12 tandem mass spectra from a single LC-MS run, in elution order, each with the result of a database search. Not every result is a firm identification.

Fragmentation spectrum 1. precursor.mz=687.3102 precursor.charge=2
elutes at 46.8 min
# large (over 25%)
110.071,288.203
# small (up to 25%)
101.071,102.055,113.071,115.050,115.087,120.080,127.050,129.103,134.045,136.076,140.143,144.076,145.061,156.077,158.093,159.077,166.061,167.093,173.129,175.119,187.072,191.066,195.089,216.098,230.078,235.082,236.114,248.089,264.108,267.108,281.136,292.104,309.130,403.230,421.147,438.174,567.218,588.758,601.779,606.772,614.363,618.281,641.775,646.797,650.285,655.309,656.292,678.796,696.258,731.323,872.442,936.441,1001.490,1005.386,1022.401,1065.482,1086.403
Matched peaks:
imm E: 102.055
imm H: 110.071
a1: 144.076
y1-NH3: 158.093
y1: 175.119
internal HE: 267.108
a2: 281.136
y2: 288.203
b2-NH3: 292.104
b2: 309.130
y3: 403.230
b3-NH3: 421.147
b3: 438.174
b4: 567.218
y9^2: 601.779
y5-CH4SO: 614.363
parent-CH4SO^2: 655.309
parent-NH3^2: 678.796
b5: 696.258
y7-CH4SO: 872.442
y7: 936.441
y8-CH4SO: 1001.490
y8: 1065.482
b8: 1086.403
Putative peptide: [Carbamidomethyl]-NHEEEM[Oxidation]KDLR, probability 60%; alternatively NH[Carbamidomethyl]EEEM[Oxidation]KDLR, probability 10%
The site of the modification is ambiguous.

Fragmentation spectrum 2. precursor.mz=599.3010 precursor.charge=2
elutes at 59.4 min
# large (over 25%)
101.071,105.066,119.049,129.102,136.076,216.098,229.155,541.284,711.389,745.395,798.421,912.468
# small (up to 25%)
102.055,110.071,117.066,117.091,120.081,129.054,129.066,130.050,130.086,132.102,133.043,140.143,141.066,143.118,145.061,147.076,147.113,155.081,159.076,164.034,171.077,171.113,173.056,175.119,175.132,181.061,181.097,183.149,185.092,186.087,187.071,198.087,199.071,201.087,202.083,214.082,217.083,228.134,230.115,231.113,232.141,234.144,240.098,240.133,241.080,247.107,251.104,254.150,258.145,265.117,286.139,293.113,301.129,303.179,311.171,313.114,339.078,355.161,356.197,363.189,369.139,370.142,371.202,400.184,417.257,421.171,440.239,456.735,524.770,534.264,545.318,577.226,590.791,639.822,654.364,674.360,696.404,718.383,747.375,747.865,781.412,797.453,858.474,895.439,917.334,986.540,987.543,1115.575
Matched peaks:
imm H: 110.071
a2: 145.061
b2: 173.056
y1: 175.119
y2: 232.141
a3: 258.145
b3: 286.139
y3: 303.179
y7^2: 356.197
b4: 400.184
y4: 440.239
y9^2: 456.735
y5: 541.284
parent-NH3^2: 590.791
y6: 654.364
y7: 711.389
y8: 798.421
b9: 895.439
y9: 912.468
Putative peptide: DGINSGITHAGR, probability 99%
Mods: none
Formula: C48H80N18O18
Theoretical neutral mass: 1196.5898 Da
Matched intensity: 24%

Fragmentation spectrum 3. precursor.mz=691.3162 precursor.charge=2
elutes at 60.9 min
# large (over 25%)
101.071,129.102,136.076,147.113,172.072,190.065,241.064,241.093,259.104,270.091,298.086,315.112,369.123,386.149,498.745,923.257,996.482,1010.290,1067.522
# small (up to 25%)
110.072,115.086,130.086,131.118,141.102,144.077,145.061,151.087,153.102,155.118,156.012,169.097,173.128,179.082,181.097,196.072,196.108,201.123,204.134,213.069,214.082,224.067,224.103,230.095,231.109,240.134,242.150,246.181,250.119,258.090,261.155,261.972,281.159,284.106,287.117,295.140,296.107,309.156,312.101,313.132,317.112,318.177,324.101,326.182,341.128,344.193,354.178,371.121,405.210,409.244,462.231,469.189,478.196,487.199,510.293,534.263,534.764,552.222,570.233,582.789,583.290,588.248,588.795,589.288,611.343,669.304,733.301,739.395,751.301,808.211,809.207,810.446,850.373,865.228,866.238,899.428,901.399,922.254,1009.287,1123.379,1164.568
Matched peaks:
imm Q: 101.071
y1-H2O: 129.102
y1-NH3: 130.086
imm Y: 136.076
y1: 147.113
a1: 190.065
y2: 246.181
a2: 287.117
b2: 315.112
b3: 386.149
y3: 409.244
internal PC[Carbamidomethyl]QT: 487.199
y8^2: 498.745
y4: 510.293
y9^2: 534.263
y9^2+i: 534.764
y10^2: 582.789
y10^2+i: 583.290
internal PC[Carbamidomethyl]QTT: 588.248
y5: 611.343
y6: 739.395
y7: 899.428
y8: 996.482
y9: 1067.522
y10: 1164.568
Putative peptide: [Carbamidomethyl]-C[Carbamidomethyl]PAPC[Carbamidomethyl]QTTYVK, probability 90%
Mods: carbamidomethylation on the N-terminus, carbamidomethylation on C1 and carbamidomethylation on C5
Formula: C58H92N16O19S2
Theoretical neutral mass: 1380.6166 Da
Matched intensity: 39%

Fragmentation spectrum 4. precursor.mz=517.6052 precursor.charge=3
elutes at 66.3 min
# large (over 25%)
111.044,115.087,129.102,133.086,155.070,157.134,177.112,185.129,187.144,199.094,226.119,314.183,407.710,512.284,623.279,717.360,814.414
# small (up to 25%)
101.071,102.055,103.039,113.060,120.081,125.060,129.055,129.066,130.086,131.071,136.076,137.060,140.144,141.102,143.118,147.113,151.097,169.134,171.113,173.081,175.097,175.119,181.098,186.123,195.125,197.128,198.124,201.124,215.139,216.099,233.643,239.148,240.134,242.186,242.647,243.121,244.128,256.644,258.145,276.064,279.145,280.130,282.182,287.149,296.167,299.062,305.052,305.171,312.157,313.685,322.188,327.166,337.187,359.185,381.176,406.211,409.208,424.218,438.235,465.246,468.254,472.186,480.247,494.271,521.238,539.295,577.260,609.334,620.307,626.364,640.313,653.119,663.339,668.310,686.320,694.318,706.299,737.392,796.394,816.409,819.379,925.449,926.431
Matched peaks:
imm Q: 101.071
y1-H2O: 129.102
y1-NH3: 130.086
y1: 147.113
b1: 186.123
b4^2: 256.644
b2-H2O: 296.167
b5^2: 305.171
internal PVD: 312.157
b2: 314.183
internal QPT: 327.166
y6^2: 359.185
y3: 406.211
y7^2: 407.710
internal PPVD: 409.208
internal QPTP: 424.218
internal PVDC[Carbamidomethyl]: 472.186
b4-H2O: 494.271
b4: 512.284
y4: 521.238
b5: 609.334
y5: 620.307
internal PPVDC[Carbamidomethyl]V: 668.310
y6: 717.360
b6: 737.392
y7-H2O: 796.394
y7: 814.414
y8-NH3: 925.449
Putative peptide: [Carbamidomethyl]-KQPTPQPPVDC[Carbamidomethyl]VK, probability 80%; alternatively K[Carbamidomethyl]QPTPQPPVDC[Carbamidomethyl]VK, probability 5%
The site of the modification is ambiguous.

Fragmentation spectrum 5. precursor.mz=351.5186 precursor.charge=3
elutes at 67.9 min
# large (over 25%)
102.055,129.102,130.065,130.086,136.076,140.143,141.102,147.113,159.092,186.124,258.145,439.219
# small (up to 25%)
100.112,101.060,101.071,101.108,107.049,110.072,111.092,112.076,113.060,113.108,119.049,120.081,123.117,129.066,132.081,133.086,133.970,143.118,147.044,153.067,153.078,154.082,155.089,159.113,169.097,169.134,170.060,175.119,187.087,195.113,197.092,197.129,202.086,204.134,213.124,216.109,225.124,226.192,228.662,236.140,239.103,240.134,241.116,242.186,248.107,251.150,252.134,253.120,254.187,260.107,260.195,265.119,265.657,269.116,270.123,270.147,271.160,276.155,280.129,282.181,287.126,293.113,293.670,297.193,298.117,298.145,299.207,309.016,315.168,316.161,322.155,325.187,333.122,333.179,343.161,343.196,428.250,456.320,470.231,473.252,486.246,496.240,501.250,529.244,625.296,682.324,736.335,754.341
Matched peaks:
imm K: 101.108
imm E: 102.055
y1-H2O: 129.102
y1-NH3: 130.086
imm Y: 136.076
b2-H2O^2: 141.102
y1: 147.113
imm W: 159.092
y2-H2O: 258.145
y2: 276.155
b2-NH3: 282.181
b2: 299.207
b3: 428.250
y3: 439.219
y6^2: 470.231
y4: 625.296
y5-H2O: 736.335
y5: 754.341
Putative peptide: IK[Carbamidomethyl]EWYEK, probability 40%; alternatively [Carbamidomethyl]-IKEWYEK, probability 35%
The site of the modification is ambiguous.

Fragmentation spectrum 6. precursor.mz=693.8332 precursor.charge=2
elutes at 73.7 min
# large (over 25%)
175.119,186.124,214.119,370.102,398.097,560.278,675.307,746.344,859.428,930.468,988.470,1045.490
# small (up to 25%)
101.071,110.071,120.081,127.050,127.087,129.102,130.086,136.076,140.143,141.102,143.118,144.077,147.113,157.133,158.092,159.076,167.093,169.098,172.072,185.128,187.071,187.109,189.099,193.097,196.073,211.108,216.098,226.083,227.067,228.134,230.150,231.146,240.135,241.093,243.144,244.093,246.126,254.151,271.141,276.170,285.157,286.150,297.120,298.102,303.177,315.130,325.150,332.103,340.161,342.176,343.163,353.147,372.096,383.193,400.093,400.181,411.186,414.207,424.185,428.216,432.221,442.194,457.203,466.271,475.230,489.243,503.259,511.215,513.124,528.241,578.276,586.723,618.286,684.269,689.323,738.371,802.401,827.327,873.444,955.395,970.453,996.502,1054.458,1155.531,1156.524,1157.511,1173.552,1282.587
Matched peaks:
imm Q: 101.071
internal AI-CO: 157.133
y1-NH3: 158.092
internal DA-CO: 159.076
y1: 175.119
internal AI: 185.128
a2: 186.124
internal DA: 187.071
b2: 214.119
internal QD-CO: 216.098
internal VQ: 228.134
internal QD: 244.093
y2-NH3: 286.150
internal E[Carbamidomethyl]Q-H2O: 297.120
y2: 303.177
internal E[Carbamidomethyl]Q: 315.130
b3-NH3: 325.150
b3: 342.176
internal VQD: 343.163
internal QDAI: 428.216
b4: 457.203
y3: 489.243
b5-NH3: 511.215
b5: 528.241
y4: 560.278
y10-H2O^2: 578.276
y5: 675.307
y6: 746.344
y7: 859.428
y8: 930.468
y9: 1045.490
y10-H2O: 1155.531
y10-NH3: 1156.524
y10: 1173.552
Putative peptide: NVQDAIADAE[Carbamidomethyl]QR, probability 40%; alternatively NVQDAIAD[Carbamidomethyl]AEQR, probability 30%
The site of the modification is ambiguous.

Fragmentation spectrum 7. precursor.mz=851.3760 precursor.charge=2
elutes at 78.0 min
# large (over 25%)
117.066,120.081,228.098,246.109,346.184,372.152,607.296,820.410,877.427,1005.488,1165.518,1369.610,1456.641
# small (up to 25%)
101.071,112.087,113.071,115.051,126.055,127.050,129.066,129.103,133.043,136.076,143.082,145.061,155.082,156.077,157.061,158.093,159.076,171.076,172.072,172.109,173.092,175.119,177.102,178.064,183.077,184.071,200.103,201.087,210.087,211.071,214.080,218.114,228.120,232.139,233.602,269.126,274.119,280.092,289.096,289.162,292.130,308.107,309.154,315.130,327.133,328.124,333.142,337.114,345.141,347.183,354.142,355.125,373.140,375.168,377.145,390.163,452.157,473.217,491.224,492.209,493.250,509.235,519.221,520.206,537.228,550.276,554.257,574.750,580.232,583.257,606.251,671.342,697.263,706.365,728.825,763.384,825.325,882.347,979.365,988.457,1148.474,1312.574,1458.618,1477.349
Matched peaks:
imm Q: 101.071
imm R-NH3: 112.087
internal GG: 115.051
a1: 117.066
imm F: 120.081
imm C(cam): 133.043
b1: 145.061
y1-NH3: 158.093
internal GGG: 172.072
y1: 175.119
a2: 218.114
b2-H2O: 228.098
y2: 232.139
b2: 246.109
internal SGF-H2O: 274.119
internal C[Carbamidomethyl]Q: 289.096
y3: 289.162
internal SGF: 292.130
internal FC[Carbamidomethyl]: 308.107
b3-H2O: 315.130
b3: 333.142
y4: 346.184
b4-H2O: 372.152
b4: 390.163
internal SGFC[Carbamidomethyl]: 452.157
y5: 493.250
a5: 509.235
b5-H2O: 519.221
b5: 537.228
y6: 550.276
y13-NH3^2: 574.750
y13^2: 583.257
y7: 607.296
b6: 697.263
y8: 706.365
y16^2: 728.825
y9: 763.384
y10: 820.410
b7: 825.325
y11: 877.427
b8: 882.347
b10-NH3: 979.365
y12-NH3: 988.457
y12: 1005.488
y13: 1165.518
y14: 1312.574
y15: 1369.610
y16: 1456.641
Putative peptide: [Carbamidomethyl]-STSGFC[Carbamidomethyl]QGGGVGGFGGGR, probability 80%

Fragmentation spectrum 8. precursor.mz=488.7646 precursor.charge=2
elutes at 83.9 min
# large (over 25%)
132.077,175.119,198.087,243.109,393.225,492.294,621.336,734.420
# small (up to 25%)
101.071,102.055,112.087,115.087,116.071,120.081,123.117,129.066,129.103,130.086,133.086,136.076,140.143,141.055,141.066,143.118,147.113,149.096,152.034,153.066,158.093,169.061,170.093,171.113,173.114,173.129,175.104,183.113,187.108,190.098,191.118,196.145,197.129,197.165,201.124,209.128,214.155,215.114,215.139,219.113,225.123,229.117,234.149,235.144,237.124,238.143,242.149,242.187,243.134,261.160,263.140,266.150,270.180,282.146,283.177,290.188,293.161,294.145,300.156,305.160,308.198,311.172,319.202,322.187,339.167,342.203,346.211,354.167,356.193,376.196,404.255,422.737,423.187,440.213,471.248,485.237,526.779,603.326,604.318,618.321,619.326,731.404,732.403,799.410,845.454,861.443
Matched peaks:
imm Q: 101.071
imm E: 102.055
imm R-NH3: 112.087
imm F: 120.081
internal VA-CO: 143.118
y1-NH3: 158.093
internal VA: 171.113
y1: 175.119
internal AF-CO: 191.118
internal EV-CO: 201.124
internal QI-CO: 214.155
a2: 215.114
internal IE-CO: 215.139
internal AF: 219.113
internal IE-H2O: 225.123
internal EV: 229.117
internal QI: 242.149
b2: 243.109
internal IE: 243.134
internal EVA-H2O: 282.146
internal EVA: 300.156
y2-NH3: 305.160
y5^2: 311.172
y2: 322.187
b3-NH3: 339.167
internal IEV: 342.203
b3: 356.193
y3-NH3: 376.196
y3: 393.225
y7-H2O^2: 422.737
b4: 485.237
y4: 492.294
y5-H2O: 603.326
y5: 621.336
y6: 734.420
y7-NH3: 845.454
Putative peptide: [Carbamidomethyl]-GQIEVAFR, probability 75%

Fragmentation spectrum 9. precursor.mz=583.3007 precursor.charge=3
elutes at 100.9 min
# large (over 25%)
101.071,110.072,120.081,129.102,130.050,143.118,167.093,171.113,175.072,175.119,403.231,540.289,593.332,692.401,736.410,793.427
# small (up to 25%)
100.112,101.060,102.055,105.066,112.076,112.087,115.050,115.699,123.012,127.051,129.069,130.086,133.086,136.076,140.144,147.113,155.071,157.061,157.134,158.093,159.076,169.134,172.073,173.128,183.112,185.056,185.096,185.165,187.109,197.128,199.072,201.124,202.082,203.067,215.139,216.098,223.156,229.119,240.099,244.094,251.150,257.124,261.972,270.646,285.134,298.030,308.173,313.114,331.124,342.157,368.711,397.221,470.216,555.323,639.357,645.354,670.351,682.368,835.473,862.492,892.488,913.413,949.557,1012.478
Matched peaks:
imm Q: 101.071
imm H: 110.072
imm R-NH3: 112.087
imm F: 120.081
y1-NH3: 158.093
internal VP-CO: 169.134
a2: 175.072
y1: 175.119
b2-H2O: 185.056
internal VP: 197.128
internal LD-CO: 201.124
b2: 203.067
internal SQ: 216.098
internal HL-CO: 223.156
internal LD: 229.119
internal HL: 251.150
internal QQ: 257.124
y4^2: 270.646
internal H[Carbamidomethyl]L: 308.173
b3-H2O: 313.114
b3: 331.124
internal FH[Carbamidomethyl]: 342.157
y6^2: 368.711
y3: 403.231
internal QFH[Carbamidomethyl]: 470.216
y4: 540.289
y5: 639.357
y10^2: 645.354
y6: 736.410
y7: 835.473
b7: 913.413
b8: 1012.478
Putative peptide: DSQQFH[Carbamidomethyl]LVPVHLDR, probability 70%

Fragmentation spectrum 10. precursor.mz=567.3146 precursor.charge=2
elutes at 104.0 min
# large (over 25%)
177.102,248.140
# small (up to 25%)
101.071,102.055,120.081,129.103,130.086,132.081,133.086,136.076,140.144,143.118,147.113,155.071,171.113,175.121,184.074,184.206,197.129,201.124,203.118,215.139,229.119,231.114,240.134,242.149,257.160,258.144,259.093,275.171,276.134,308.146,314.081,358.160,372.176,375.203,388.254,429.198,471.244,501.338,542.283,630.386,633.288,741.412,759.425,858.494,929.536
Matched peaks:
imm Q: 101.071
imm E: 102.055
imm F: 120.081
y1-H2O: 129.103
y1-NH3: 130.086
internal AV-CO: 143.118
y1: 147.113
internal AV: 171.113
a1: 177.102
internal VE-CO: 201.124
internal VE: 229.119
internal IQ: 242.149
a2: 248.140
y2-H2O: 257.160
y2-NH3: 258.144
internal EE: 259.093
y2: 275.171
b2: 276.134
internal VEE: 358.160
internal EEI: 372.176
b3: 375.203
y3: 388.254
internal AVEE: 429.198
internal VEEI: 471.244
y4: 501.338
y5: 630.386
b5: 633.288
y6-H2O: 741.412
y6: 759.425
y7: 858.494
y8: 929.536
Putative peptide: [Carbamidomethyl]-FAVEEIIQK, probability 85%
Mods: carbamidomethylation on the N-terminus
Formula: C52H84N12O16
Theoretical neutral mass: 1132.6128 Da
Matched intensity: 82%

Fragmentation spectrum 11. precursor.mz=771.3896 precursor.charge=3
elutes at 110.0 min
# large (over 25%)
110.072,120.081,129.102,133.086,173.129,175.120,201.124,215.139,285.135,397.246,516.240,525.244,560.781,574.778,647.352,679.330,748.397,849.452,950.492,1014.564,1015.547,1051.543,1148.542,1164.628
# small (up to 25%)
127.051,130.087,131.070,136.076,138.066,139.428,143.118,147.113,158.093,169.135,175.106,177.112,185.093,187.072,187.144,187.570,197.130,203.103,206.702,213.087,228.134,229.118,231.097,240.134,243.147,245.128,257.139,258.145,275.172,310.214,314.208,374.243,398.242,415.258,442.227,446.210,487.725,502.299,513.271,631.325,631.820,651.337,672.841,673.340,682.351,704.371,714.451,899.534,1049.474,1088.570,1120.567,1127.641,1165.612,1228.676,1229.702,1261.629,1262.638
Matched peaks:
imm H: 110.072
imm F: 120.081
y1-NH3: 158.093
internal SI-CO: 173.129
internal TT-CO: 175.106
y1: 175.120
internal PD-CO: 185.093
internal IT-CO: 187.144
internal IT-H2O: 197.130
internal SI: 201.124
internal TT: 203.103
internal PD: 213.087
internal IT: 215.139
internal LD: 229.118
internal TGV-H2O: 240.134
internal PF: 245.128
a2: 257.139
internal TGV: 258.145
b2: 285.135
internal VIT: 314.208
internal VITT: 415.258
b7^2: 446.210
b8-H2O^2: 487.725
b9-H2O^2: 516.240
b9^2: 525.244
b10^2: 574.778
b11^2: 631.325
y5: 647.352
a5: 651.337
b12-H2O^2: 672.841
b12-H2O^2+i: 673.340
b5: 679.330
y6: 748.397
y7: 849.452
y8: 950.492
b9: 1049.474
y9: 1051.543
b10: 1148.542
y10: 1164.628
b11: 1261.629
b11+i: 1262.638
Putative peptide: HFSIH[Carbamidomethyl]PDTGVITTTTPFLDR, probability 35%

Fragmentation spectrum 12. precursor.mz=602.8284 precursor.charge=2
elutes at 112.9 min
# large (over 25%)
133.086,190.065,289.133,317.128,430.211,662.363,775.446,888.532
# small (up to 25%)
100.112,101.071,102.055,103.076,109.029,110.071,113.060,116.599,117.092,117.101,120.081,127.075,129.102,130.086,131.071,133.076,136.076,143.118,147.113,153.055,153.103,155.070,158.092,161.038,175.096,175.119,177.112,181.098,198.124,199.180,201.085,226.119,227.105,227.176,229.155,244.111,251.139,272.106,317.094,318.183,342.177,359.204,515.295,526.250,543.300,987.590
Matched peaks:
imm F: 120.081
y1-NH3: 158.092
y1: 175.119
a1: 190.065
internal LI-CO: 199.180
internal LI: 227.176
a2: 289.133
b2: 317.128
internal IFG: 318.183
y3-NH3: 342.177
y3: 359.204
b3: 430.211
y5: 515.295
b4: 543.300
y6: 662.363
y7: 775.446
y8: 888.532
Putative peptide: [Carbamidomethyl]-C[Carbamidomethyl]VLIFGVPSR, probability 65%

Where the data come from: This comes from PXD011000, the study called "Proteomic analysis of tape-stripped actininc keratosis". Organism of origin: Homo sapiens. Sample conditions: material: skin stratum corneum (tape strip); clinical group: normal skin. The digest was prepared with trypsin. Spectra from Q Exactive, fragmentation method HCD.